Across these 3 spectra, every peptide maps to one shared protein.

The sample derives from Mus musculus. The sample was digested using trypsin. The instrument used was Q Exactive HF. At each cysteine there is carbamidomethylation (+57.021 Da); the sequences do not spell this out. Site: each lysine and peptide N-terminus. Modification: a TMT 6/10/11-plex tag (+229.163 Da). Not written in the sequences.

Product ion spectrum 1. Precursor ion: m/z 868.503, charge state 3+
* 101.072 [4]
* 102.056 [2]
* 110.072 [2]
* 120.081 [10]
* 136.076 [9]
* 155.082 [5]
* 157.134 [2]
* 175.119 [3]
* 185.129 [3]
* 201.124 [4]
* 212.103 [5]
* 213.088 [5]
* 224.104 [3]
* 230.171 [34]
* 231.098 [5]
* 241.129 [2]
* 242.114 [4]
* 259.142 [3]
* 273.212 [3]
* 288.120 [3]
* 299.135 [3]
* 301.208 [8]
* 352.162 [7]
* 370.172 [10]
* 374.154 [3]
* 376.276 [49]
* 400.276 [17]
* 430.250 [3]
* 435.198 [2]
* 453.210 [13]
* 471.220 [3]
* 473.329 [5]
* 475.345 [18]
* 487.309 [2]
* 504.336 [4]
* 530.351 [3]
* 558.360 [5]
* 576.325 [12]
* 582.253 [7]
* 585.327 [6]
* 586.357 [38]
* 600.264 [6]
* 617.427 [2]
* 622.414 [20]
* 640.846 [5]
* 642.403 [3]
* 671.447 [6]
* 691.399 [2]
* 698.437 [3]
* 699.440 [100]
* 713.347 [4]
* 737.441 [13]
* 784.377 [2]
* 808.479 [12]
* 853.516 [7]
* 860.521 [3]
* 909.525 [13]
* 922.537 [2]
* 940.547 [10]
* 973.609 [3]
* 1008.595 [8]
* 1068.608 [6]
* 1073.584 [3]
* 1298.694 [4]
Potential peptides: {"AVWLPGSQTELAIVTADFVK": "confident"}
Peak labels: 101.072 immonium Q | 102.056 immonium E | 120.081 immonium F | 155.082 int(PG) | 157.134 int(LA-CO) | 185.129 int(LA) | 201.124 int(VT) | 213.088 int(TE-H2O) | 224.104 int(PGS-H2O) | 230.171 intact tag | 231.098 int(TE) | 242.114 int(PGS) | 273.212 a1 | 288.120 int(TAD) | 301.208 b1 | 370.172 int(PGSQ) | 376.276 y1 | 400.276 b2 | 471.220 int(PGSQT) | 475.345 y2 | 558.360 a3 | 586.357 b3 | 600.264 int(PGSQTE) | 622.414 y3 | 671.447 a4 | 699.440 b4 | 737.441 y4 | 808.479 y5 | 853.516 b6 | 909.525 y6 | 922.537 b7-H2O | 940.547 b7 | 1008.595 y7 | 1068.608 b8 | 1298.694 b10

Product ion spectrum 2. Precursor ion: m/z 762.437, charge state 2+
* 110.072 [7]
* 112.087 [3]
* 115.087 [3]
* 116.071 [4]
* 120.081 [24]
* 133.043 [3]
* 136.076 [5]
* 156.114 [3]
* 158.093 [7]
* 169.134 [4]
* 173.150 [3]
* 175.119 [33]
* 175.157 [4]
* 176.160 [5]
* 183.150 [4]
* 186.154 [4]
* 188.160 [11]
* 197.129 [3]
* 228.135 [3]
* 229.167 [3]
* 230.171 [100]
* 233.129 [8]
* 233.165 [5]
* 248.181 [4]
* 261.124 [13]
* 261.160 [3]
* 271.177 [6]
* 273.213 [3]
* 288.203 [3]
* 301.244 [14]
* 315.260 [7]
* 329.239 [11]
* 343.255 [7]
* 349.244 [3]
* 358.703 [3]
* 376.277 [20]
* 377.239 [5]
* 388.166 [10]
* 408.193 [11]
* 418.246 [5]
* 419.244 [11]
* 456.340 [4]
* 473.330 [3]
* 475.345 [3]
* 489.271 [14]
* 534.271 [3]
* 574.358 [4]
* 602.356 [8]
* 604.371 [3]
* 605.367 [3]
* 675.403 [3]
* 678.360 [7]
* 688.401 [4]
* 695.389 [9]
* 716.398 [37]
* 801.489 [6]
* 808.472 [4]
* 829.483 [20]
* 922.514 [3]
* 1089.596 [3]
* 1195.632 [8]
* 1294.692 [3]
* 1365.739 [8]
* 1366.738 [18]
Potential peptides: {"VCLNLPYFLR": "confident"}
Peak labels: 112.087 immonium R-NH3 | 120.081 immonium F | 133.043 immonium C(cam) | 136.076 immonium Y | 158.093 y1-NH3 | 175.119 y1 | 228.135 int(LN) | 230.171 intact tag | 233.129 int(PY-CO) | 233.165 int(FL-CO) | 261.124 int(PY) | 261.160 int(FL) | 271.177 y2-NH3 | 288.203 y2 | 301.244 a1 | 329.239 b1 | 388.166 int(CLN) | 408.193 int(PYF) | 418.246 y3-NH3 | 489.271 b2 | 574.358 a3 | 602.356 b3 | 678.360 y5-NH3 | 688.401 a4 | 695.389 y5 | 716.398 b4 | 801.489 a5 | 808.472 y6 | 829.483 b5 | 922.514 y7 | 1089.596 b7 | 1195.632 y9

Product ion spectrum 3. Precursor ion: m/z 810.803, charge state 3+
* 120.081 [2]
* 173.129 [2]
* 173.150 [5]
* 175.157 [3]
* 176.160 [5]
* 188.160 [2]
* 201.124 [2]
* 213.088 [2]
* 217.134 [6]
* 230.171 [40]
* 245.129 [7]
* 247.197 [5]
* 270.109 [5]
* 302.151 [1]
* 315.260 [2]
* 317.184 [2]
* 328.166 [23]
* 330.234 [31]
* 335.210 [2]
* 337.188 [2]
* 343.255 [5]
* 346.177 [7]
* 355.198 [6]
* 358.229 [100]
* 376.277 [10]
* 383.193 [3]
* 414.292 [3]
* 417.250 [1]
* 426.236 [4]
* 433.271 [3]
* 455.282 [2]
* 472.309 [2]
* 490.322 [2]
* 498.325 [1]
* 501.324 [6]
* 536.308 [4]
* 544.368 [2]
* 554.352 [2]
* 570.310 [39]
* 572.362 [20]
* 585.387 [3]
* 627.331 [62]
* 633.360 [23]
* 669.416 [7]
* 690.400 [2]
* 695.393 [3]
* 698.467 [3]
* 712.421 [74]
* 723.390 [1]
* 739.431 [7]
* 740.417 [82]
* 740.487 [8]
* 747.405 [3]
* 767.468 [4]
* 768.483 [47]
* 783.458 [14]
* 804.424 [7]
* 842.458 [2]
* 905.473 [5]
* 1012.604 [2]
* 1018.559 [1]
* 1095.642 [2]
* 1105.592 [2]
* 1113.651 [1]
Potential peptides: {"LASAPVPFTVLSLTGNPCK": "confident"}
Peak labels: 120.081 immonium F | 230.171 intact tag | 315.260 a1 | 317.184 y3^2 | 328.166 int(PFT-H2O) | 343.255 b1 | 346.177 int(PFT) | 355.198 int(SAPV) | 376.277 y1 | 414.292 b2 | 501.324 b3 | 536.308 y2 | 544.368 a4 | 554.352 b4-H2O | 572.362 b4 | 633.360 y3 | 669.416 b5 | 740.487 a6 | 747.405 y4 | 768.483 b6 | 804.424 y5 | 905.473 y6 | 1012.604 b8 | 1018.559 y7 | 1095.642 b9-H2O | 1105.592 y8 | 1113.651 b9

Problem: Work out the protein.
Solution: E3 ubiquitin-protein ligase UBR4 (Ubr4, A2AN08).